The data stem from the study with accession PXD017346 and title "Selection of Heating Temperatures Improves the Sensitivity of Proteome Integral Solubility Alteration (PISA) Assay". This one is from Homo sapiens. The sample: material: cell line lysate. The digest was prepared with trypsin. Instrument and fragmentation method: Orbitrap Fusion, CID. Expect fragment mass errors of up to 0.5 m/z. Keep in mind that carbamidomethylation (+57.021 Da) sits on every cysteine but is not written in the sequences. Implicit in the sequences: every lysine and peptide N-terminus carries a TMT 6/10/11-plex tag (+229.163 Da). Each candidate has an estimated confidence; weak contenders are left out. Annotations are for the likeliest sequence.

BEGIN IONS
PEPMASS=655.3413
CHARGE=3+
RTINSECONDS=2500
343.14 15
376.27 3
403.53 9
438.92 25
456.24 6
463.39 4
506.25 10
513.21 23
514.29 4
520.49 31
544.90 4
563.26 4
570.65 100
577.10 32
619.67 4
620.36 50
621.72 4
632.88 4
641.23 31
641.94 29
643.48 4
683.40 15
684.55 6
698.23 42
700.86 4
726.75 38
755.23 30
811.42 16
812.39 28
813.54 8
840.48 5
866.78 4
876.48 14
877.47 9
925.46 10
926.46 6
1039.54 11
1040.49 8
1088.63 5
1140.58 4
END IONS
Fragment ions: b10++ (698.23); b11++ (726.75); b8++ (577.10); b7++ (520.49); b9++ (641.23); b12++ (755.23); y8 (812.39); b6++ (438.92); y5 (513.21); b13++ (811.42); y7 (683.40); y3 (343.14); b6 (876.48); b7 (1039.54); y9 (925.46); b6 iso1 (877.47); y8 iso1 (813.54); b7 iso1 (1040.49); y7 iso1 (684.55); y9 iso1 (926.46); y4 (456.24); y10 (1088.63); y5 iso1 (514.29); y9++ (463.39); y10++ (544.90); b3 (563.26)
Best match: DAFQNAYLELGGLGE[Dehydrated]R (very likely)
Precursor error: +0.9 ppm
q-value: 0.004
From protein: Sodium/potassium-transporting ATPase subunit alpha-1 (ATP1A1, P05023)
Protein positions: 536-551
Neutral mass: 1963.002 Da